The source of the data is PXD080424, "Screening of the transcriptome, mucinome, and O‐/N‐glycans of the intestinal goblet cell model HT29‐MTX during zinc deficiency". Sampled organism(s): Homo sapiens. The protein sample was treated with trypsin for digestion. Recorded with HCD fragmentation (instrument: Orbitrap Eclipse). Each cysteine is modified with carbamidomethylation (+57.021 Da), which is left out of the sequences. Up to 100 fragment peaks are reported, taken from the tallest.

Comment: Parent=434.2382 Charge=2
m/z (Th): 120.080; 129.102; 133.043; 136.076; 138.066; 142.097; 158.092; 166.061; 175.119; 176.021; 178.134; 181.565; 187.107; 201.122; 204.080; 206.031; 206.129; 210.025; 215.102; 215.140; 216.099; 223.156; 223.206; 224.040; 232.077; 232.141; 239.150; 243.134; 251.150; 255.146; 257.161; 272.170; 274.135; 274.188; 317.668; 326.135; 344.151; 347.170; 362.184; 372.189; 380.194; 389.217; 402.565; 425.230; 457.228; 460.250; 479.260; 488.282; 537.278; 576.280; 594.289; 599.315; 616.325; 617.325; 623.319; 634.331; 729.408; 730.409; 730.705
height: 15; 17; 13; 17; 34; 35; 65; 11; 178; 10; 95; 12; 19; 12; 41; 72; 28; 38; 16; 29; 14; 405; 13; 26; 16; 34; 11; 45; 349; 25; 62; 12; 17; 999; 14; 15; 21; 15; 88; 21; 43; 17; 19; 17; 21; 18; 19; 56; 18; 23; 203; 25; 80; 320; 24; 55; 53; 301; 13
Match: HLEVDVR - likely, 70%
Neutral mass: 866.462 Da
Fragment matches: y1 = 175.119, y2 = 274.188, y3 = 389.217, y4 = 488.282, y5 = 617.325, y6 = 730.409, b2 = 251.150, b3 = 380.194, b4 = 479.260, b5 = 594.289, y1-NH3 = 158.092, y2-NH3 = 257.161, y3-NH3 = 372.189, y5-H2O = 599.315, b3-H2O = 362.184, b5-H2O = 576.280, a2 = 223.156, prec-H2O++ = 425.230, int(VD-CO) = 187.107, int(VD) = 215.102, int(LE-CO) = 215.140, int(LE) = 243.134, int(LEVD) = 457.228